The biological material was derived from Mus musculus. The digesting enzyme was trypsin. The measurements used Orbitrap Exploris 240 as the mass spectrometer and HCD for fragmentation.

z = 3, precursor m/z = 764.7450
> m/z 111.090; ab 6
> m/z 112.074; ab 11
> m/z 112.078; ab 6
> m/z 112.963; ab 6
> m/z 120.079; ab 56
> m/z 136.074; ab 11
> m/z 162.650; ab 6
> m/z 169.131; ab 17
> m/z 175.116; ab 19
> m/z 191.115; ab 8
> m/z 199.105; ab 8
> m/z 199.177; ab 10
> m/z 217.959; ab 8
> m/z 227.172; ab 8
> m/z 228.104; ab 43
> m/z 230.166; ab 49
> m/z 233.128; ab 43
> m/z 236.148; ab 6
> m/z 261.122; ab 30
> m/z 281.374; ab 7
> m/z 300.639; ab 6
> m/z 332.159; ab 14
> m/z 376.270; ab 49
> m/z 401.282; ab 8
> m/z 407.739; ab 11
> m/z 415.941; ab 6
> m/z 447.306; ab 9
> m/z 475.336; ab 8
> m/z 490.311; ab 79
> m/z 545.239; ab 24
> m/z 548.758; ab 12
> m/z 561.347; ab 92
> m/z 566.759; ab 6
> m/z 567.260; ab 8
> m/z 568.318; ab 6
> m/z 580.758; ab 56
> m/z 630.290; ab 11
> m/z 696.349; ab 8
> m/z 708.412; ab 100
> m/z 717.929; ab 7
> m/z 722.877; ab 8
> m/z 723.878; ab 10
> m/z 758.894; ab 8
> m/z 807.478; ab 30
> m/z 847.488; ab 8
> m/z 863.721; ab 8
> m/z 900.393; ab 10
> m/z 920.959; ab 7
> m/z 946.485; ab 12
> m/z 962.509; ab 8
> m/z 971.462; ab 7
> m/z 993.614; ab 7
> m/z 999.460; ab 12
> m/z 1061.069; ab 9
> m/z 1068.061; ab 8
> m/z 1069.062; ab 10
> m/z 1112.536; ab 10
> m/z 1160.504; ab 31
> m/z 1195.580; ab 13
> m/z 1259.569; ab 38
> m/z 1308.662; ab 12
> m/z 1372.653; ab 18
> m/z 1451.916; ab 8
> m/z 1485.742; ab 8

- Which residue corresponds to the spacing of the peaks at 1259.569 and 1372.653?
  Peak-to-peak difference 113.084; matches leucine or isoleucine (L/I), residue mass 113.084.

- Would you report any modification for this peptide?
  Yes. Modification(s): oxidation on M1 and a TMT 6/10/11-plex tag on K18.

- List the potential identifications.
  M(ox)LAEDELRDAVLLVFANK(tmt)
Assignment confidence: 99%

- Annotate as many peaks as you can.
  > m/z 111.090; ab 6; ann none
> m/z 112.074; ab 11; ann none
> m/z 112.078; ab 6; ann none
> m/z 112.963; ab 6; ann none
> m/z 120.079; ab 56; ann immonium F
> m/z 136.074; ab 11; ann none
> m/z 162.650; ab 6; ann none
> m/z 169.131; ab 17; ann none
> m/z 175.116; ab 19; ann none
> m/z 191.115; ab 8; ann none
> m/z 199.105; ab 8; ann none
> m/z 199.177; ab 10; ann internal-LL-CO
> m/z 217.959; ab 8; ann none
> m/z 227.172; ab 8; ann internal-LL
> m/z 228.104; ab 43; ann none
> m/z 230.166; ab 49; ann intact tag
> m/z 233.128; ab 43; ann a(2)
> m/z 236.148; ab 6; ann none
> m/z 261.122; ab 30; ann b(2)
> m/z 281.374; ab 7; ann none
> m/z 300.639; ab 6; ann none
> m/z 332.159; ab 14; ann b(3)
> m/z 376.270; ab 49; ann y(1)
> m/z 401.282; ab 8; ann none
> m/z 407.739; ab 11; ann none
> m/z 415.941; ab 6; ann none
> m/z 447.306; ab 9; ann none
> m/z 475.336; ab 8; ann none
> m/z 490.311; ab 79; ann y(2)
> m/z 545.239; ab 24; ann b(9)++
> m/z 548.758; ab 12; ann none
> m/z 561.347; ab 92; ann y(3)
> m/z 566.759; ab 6; ann none
> m/z 567.260; ab 8; ann none
> m/z 568.318; ab 6; ann none
> m/z 580.758; ab 56; ann b(10)++
> m/z 630.290; ab 11; ann b(11)++
> m/z 696.349; ab 8; ann none
> m/z 708.412; ab 100; ann y(4)
> m/z 717.929; ab 7; ann none
> m/z 722.877; ab 8; ann none
> m/z 723.878; ab 10; ann none
> m/z 758.894; ab 8; ann none
> m/z 807.478; ab 30; ann y(5)
> m/z 847.488; ab 8; ann none
> m/z 863.721; ab 8; ann none
> m/z 900.393; ab 10; ann none
> m/z 920.959; ab 7; ann none
> m/z 946.485; ab 12; ann none
> m/z 962.509; ab 8; ann none
> m/z 971.462; ab 7; ann none
> m/z 993.614; ab 7; ann none
> m/z 999.460; ab 12; ann none
> m/z 1061.069; ab 9; ann none
> m/z 1068.061; ab 8; ann none
> m/z 1069.062; ab 10; ann none
> m/z 1112.536; ab 10; ann none
> m/z 1160.504; ab 31; ann b(10)
> m/z 1195.580; ab 13; ann b(11)-CH4SO
> m/z 1259.569; ab 38; ann b(11)
> m/z 1308.662; ab 12; ann b(12)-CH4SO
> m/z 1372.653; ab 18; ann b(12)
> m/z 1451.916; ab 8; ann none
> m/z 1485.742; ab 8; ann b(13)

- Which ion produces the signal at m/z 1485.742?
  The peak at m/z 1485.742 belongs to b(13), i.e. the first 13 residues (MLAEDELRDAVLL), charge 1+.

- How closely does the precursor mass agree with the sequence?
  The calculated m/z comes out at 764.7539, for an error of -11.6 ppm.

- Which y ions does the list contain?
  y1, y2, y3, y4 and y5.